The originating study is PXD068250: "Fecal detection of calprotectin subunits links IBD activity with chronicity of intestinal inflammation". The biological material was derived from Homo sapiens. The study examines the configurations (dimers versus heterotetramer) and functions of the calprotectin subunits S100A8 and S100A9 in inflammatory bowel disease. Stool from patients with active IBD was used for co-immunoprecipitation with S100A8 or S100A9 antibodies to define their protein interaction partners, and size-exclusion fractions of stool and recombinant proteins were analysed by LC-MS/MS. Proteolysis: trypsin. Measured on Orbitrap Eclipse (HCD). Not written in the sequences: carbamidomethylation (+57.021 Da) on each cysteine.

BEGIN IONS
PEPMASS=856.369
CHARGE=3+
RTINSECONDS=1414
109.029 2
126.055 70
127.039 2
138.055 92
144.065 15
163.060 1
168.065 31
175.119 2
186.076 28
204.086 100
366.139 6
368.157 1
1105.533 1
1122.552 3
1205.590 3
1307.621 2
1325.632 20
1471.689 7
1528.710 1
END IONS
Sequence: unidentified
Precursor neutral mass: 2566.085 Da